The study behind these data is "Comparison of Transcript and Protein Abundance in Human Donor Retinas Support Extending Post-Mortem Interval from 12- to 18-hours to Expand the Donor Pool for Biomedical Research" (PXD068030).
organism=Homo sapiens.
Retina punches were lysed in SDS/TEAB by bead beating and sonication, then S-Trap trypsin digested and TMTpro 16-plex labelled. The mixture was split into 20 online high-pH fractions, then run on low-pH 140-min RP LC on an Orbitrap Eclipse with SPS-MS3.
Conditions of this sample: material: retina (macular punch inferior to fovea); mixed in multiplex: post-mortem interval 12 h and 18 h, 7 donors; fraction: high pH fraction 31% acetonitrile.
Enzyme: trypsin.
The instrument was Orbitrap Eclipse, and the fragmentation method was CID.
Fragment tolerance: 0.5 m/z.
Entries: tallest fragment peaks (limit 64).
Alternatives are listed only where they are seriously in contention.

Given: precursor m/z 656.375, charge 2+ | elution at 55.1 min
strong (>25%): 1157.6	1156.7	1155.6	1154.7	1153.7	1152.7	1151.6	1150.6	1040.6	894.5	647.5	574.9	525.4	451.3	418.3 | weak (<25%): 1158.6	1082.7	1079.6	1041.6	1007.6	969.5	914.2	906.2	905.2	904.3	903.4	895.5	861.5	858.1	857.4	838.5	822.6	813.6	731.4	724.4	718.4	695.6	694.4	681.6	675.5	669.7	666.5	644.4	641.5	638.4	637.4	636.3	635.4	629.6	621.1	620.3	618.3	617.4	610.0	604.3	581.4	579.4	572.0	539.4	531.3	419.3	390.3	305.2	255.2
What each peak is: {"531.3": "y5", "618.3": "y6 +S", "731.4": "y7 +I", "894.5": "y8 +Y", "418.3": "b1 +[+304.2071]-I", "581.4": "b2 +Y", "694.4": "b3 +I", "838.5": "b5 +SG", "969.5": "b6 +M", "1040.6": "b7 +A", "255.2": "y2-NH3", "390.3": "a1", "666.5": "a3", "647.5": "p-H2O++", "419.3": "b1 13C", "695.6": "b3 13C", "895.5": "y8 13C", "1041.6": "b7 13C"}
Ranking:
- [+304.2071]-IYISGMAPR	very strong
Mods: a TMTpro tag on the N-terminus | Chemical formula: C53[13C]7H99N13[15N]2O15S | Monoisotopic mass: 1310.7341 Da | Bond coverage: 7 of 8 | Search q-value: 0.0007 | Protein match: Vitronectin (VTN, P04004) | Measured neutral mass: 1310.735 Da | Order taken from the database: P8-R9